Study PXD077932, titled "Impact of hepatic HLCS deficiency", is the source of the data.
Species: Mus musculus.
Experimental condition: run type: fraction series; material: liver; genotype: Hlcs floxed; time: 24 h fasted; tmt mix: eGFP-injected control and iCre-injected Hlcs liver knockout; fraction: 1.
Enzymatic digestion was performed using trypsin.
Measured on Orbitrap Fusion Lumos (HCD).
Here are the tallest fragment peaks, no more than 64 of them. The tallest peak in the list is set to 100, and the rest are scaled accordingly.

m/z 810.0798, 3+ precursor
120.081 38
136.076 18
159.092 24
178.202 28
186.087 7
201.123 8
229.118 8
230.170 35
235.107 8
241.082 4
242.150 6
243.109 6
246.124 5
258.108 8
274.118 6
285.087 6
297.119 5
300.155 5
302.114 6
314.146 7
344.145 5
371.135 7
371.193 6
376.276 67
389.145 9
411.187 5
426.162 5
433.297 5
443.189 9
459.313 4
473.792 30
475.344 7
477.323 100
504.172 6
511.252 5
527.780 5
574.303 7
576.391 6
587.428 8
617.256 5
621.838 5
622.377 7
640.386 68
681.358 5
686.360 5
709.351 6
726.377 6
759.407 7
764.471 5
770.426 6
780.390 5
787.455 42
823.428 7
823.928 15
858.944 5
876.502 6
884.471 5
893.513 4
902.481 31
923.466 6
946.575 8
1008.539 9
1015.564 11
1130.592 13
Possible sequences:
#1 ANQELGLALDSWDLDFYTK[+229.1629] | 0.99
Mods: a TMT 6/10/11-plex tag on K19
Formula: C108[13C]4H167N24[15N]O35
Calculated monoisotopic mass: 2427.2161 Da
Mass error: +0.6 ppm
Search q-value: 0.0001
Taxon: Mus musculus
Measured neutral mass: 2427.218 Da
Residues the ladder does not order: A1-N2, L5-L7, A8-W12
Interpreted peaks:
immonium F	120.08
immonium Y	136.08
immonium W	159.09
b2	186.09
LD-CO internal	201.12
LD internal	229.12
whole tag	230.17
GLA internal	242.15
NQ internal	243.11
SW-CO internal	246.12
QE internal	258.11
SW internal	274.12
b3-NH3	297.12
ELG internal	300.16
WD internal	302.11
b3	314.15
DLD internal	344.15
DSW-H2O internal	371.14
QEL internal	371.19
y1	376.28
DSW internal	389.15
b4-NH3	426.16
b4	443.19
y2-H2O	459.31
y2	477.32
DSWD internal	504.17
y3-H2O	622.38
y3	640.39
b7-NH3	709.35
b7	726.38
y4-NH3	770.43
b8-NH3	780.39
y4	787.46
y5-H2O	884.47
y5	902.48
y6	1015.56
y7	1130.59